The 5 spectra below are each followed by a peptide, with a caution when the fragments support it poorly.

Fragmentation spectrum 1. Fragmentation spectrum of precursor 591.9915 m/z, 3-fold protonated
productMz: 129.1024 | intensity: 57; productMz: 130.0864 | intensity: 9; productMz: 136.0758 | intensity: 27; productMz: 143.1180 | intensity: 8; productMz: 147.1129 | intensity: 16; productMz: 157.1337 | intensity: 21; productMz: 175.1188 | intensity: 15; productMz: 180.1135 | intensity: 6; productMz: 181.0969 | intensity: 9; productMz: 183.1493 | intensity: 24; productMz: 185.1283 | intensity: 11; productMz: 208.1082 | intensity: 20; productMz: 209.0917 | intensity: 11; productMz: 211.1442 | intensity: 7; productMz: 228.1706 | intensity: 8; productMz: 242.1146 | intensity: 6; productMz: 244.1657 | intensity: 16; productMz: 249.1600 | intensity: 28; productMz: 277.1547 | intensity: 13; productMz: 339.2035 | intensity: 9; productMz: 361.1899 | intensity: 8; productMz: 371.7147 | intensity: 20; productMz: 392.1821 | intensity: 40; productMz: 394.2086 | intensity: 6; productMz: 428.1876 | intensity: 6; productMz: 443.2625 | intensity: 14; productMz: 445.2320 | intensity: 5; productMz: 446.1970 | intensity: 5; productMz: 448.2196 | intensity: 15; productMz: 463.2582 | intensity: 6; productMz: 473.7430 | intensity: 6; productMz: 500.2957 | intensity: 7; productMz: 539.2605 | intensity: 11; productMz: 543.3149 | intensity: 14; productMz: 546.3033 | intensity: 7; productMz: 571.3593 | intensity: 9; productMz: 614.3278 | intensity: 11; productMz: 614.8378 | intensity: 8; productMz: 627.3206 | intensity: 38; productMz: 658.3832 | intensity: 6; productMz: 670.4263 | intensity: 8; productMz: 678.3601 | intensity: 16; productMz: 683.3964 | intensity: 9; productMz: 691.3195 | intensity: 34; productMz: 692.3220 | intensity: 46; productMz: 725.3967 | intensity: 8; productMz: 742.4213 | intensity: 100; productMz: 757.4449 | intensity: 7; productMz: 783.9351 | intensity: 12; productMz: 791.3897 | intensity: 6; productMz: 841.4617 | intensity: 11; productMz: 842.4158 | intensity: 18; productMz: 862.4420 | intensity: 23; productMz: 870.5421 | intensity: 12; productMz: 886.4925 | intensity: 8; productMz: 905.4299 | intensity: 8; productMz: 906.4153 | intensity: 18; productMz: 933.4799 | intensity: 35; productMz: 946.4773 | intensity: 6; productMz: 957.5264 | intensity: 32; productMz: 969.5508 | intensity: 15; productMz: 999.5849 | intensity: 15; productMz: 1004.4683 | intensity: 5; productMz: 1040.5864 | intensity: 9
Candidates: no peptide assigned

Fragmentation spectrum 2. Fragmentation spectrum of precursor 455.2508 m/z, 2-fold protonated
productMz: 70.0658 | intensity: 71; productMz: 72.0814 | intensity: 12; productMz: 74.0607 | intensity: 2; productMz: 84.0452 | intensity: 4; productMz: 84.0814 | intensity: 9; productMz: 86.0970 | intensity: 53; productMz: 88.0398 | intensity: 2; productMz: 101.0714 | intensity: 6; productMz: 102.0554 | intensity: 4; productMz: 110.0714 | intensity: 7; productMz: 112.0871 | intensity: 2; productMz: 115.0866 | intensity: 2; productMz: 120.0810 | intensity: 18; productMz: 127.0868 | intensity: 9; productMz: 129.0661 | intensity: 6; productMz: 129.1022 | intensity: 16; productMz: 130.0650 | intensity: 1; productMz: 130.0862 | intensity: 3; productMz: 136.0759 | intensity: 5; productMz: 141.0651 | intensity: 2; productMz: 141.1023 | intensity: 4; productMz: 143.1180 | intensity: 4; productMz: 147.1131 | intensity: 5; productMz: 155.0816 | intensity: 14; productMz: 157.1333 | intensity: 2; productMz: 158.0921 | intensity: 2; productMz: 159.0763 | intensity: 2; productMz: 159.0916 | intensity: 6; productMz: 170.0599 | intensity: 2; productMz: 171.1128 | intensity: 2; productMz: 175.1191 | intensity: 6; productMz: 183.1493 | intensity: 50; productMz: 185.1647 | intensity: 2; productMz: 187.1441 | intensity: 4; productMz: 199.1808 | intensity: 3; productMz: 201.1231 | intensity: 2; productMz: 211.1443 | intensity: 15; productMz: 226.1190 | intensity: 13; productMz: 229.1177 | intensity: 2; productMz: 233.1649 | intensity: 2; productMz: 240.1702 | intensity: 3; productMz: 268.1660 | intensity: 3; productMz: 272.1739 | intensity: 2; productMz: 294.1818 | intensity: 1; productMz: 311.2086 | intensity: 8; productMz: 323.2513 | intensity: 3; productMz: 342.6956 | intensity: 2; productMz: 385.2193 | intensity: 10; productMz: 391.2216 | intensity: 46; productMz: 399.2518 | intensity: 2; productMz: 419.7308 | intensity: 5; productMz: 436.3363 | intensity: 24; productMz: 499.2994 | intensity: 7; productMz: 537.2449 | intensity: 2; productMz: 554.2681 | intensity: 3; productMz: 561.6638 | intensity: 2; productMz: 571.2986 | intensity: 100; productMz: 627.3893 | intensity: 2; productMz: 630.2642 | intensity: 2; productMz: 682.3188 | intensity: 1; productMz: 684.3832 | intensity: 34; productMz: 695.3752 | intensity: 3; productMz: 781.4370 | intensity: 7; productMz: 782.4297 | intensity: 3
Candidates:
* AGPIWD(-h2o)LR (confidence 0.90)
Monoisotopic mass: 908.4868 Da
Cleavages seen: 6 of 7
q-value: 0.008
Annotation: 571.30 is y4, 70.07 is P immonium, 86.10 is L/I immonium, 183.15 is internal PI-CO, 391.22 is y6²⁺, 684.38 is y5, 211.14 is internal PI, 155.08 is internal GP, 226.12 is b3, 385.22 is y3, 127.09 is internal GP-CO, 781.44 is y6, 129.07 is b2, 101.07 is a2, 159.09 is W immonium, 175.12 is y1, 419.73 is y7²⁺, 554.27 is y4-NH3, 268.17 is internal GPI, 342.70 is y5²⁺, 158.09 is y1-NH3, 112.09 is R-NH3 immonium

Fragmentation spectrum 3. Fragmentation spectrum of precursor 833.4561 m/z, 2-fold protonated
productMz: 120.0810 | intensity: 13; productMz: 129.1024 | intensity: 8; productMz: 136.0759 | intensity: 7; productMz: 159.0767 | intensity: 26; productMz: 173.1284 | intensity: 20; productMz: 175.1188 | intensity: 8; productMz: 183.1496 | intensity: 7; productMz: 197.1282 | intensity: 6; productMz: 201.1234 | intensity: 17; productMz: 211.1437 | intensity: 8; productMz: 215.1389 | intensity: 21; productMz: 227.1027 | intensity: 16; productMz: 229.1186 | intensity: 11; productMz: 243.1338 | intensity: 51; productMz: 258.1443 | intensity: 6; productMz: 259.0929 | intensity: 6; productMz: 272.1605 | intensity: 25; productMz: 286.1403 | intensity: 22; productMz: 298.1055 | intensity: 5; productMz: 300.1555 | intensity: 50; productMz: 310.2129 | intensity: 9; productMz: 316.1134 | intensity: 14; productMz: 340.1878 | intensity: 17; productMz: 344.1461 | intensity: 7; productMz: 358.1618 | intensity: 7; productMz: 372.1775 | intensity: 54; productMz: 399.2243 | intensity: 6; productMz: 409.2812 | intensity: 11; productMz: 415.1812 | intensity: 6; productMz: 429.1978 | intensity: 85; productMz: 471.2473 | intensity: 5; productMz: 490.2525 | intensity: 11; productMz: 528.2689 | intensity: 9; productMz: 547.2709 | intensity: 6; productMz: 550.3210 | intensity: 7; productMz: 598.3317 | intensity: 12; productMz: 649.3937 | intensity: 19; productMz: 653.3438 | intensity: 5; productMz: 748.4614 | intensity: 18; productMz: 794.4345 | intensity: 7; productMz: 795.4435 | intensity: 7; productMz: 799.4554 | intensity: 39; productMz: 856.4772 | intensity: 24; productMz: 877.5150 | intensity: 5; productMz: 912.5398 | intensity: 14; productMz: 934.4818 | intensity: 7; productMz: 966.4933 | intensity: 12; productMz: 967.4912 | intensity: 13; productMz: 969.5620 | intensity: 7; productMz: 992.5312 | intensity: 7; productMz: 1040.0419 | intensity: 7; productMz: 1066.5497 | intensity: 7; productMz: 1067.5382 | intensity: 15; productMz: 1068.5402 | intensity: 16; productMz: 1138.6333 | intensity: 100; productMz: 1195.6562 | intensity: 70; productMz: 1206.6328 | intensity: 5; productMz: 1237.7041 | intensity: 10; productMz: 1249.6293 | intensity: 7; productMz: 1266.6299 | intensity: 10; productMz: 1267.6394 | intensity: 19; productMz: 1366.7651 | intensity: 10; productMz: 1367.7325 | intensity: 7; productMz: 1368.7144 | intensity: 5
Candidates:
* (cam)-IEEVPELPLVVEDK (confidence 0.20)
* IE(cam)EVPELPLVVEDK (confidence 0.10)
* IEEVPE(cam)LPLVVEDK (confidence 0.05)
Too few site-determining ions to place the modification firmly.
Annotation for the leading candidate: 1138.63 is y10, 429.20 is b3, 300.16 is b2, 799.46 is y7, 272.16 is a2, 649.39 is internal PELPLV, 340.19 is internal PEL, 912.54 is y8, 409.28 is internal PLVV, 490.25 is y4, 1237.70 is y11, 310.21 is internal PLV, 528.27 is b4, 129.10 is y1-H2O, 344.15 is internal VED, 358.16 is internal EEV, 550.32 is internal PELPL

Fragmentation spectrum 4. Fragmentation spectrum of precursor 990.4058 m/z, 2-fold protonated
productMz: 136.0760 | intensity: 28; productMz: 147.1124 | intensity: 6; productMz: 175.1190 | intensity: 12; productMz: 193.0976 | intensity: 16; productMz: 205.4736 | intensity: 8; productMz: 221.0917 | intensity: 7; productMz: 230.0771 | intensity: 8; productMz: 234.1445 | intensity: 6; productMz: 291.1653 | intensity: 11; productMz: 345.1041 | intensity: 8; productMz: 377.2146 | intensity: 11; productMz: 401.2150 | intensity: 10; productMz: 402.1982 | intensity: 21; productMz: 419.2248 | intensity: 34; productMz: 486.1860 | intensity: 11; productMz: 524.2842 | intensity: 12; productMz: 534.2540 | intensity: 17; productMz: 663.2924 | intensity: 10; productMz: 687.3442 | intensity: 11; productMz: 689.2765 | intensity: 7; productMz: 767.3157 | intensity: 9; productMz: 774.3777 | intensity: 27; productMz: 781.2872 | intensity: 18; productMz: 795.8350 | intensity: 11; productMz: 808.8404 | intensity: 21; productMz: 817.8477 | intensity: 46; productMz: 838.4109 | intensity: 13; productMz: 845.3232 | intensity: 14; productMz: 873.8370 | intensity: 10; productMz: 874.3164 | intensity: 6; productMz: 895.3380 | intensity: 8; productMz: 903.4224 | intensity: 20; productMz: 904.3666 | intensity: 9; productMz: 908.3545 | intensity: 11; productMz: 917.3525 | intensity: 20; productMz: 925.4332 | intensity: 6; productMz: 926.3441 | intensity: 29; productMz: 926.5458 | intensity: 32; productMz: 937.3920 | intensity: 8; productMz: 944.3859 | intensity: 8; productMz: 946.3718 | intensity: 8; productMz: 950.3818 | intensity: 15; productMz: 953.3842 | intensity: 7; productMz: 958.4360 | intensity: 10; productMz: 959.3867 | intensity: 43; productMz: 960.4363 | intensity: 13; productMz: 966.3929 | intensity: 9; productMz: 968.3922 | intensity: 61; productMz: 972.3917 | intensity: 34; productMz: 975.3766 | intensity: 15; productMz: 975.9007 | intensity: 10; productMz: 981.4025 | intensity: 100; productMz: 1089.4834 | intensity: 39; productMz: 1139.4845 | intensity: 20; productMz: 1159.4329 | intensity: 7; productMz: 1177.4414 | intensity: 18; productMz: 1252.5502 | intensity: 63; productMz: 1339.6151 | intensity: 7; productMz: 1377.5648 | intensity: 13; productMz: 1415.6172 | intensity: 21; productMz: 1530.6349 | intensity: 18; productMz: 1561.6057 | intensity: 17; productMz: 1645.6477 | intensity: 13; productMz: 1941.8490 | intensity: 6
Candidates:
* GYNDDYYE(cam)ESYFTTR (confidence 0.50)
* GYNDDYYEE(cam)SYFTTR (confidence 0.25)
Too few site-determining ions to place the modification firmly.
Annotation for the leading candidate: 981.40 is p-H2O²⁺, 1252.55 is y9, 1089.48 is y8, 136.08 is Y immonium, 774.38 is y6, 1415.62 is y10, 903.42 is y7, 1530.63 is y11, 193.10 is a2, 1645.65 is y12, 524.28 is y4, 175.12 is y1, 377.21 is y3, 687.34 is y5, 345.10 is internal NDD, 221.09 is b2, 953.38 is y14-NH3²⁺

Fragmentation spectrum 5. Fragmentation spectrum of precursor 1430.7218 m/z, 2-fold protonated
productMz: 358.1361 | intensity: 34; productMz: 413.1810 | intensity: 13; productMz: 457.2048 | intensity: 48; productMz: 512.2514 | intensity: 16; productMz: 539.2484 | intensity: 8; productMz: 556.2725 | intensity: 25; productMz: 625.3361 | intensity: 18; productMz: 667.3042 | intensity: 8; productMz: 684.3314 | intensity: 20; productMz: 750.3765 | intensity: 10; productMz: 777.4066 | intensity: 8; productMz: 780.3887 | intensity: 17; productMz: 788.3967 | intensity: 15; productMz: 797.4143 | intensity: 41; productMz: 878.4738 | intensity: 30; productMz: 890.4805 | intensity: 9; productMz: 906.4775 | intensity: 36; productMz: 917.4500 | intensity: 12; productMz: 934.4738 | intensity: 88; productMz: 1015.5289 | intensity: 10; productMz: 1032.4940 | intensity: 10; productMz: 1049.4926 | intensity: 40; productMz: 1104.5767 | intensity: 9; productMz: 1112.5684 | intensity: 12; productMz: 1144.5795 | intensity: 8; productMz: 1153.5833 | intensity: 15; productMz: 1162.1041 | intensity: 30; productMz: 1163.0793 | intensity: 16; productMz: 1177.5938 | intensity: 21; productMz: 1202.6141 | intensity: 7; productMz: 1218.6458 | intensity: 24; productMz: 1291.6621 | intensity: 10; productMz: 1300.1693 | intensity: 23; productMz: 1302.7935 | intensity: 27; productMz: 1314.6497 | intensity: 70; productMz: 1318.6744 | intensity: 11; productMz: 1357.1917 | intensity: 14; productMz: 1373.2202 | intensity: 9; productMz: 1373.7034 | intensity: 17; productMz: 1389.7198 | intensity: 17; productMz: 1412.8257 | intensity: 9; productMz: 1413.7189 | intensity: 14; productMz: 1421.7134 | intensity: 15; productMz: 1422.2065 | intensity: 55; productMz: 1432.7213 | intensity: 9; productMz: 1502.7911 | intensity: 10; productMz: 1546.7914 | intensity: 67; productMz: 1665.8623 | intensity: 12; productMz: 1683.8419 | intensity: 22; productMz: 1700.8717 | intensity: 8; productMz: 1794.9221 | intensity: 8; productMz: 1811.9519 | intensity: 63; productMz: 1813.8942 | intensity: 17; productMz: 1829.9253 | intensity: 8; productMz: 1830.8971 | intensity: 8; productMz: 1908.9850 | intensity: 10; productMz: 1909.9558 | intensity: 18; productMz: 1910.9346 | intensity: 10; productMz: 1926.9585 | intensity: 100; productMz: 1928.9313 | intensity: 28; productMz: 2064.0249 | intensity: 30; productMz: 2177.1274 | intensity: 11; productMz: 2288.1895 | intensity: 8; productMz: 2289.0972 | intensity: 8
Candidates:
* DNQVVQLHPSTVLDHKPEWVLYNE (confidence 0.99)
Monoisotopic mass: 2859.4192 Da
Cleavages seen: 18 of 23
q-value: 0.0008
Protein's organism: Homo sapiens
Annotation: 1926.96 is y16, 934.47 is b8, 1314.65 is y10, 1546.79 is b14, 1811.95 is b16, 1422.21 is p-NH3²⁺, 457.20 is b4, 797.41 is b7, 1049.49 is y8, 906.48 is b16²⁺, 358.14 is b3, 1162.10 is b20²⁺, 2064.02 is y17, 556.27 is b5, 1218.65 is b21²⁺, 1300.17 is b22²⁺, 1683.84 is b15, 1177.59 is y9, 684.33 is b6, 625.34 is internal PEWVL, 1909.96 is y16-NH3, 780.39 is b7-NH3, 512.25 is internal PEWV, 788.40 is internal PEWVLY, 1421.71 is p-H2O²⁺, 1153.58 is b20-NH3²⁺, 1357.19 is b23²⁺, 413.18 is internal PEW, 917.45 is b8-NH3, 1112.57 is b19²⁺, 2177.13 is y18, 1318.67 is b12, 1908.99 is b17, 1291.66 is b22-NH3²⁺, 1373.22 is y23²⁺, 1794.92 is b16-NH3, 539.25 is b5-NH3, 667.30 is b6-NH3, 1144.58 is y19-NH3²⁺, 1829.93 is y15, 1202.61 is y20²⁺

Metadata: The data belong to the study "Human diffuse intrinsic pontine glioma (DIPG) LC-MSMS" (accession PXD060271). Sample origin: Homo sapiens. Experimental condition: material: cells; extract: anti-Flag immunoprecipitation. Enzyme used for proteolysis: trypsin. How were the spectra acquired? On Q Exactive HF, using HCD.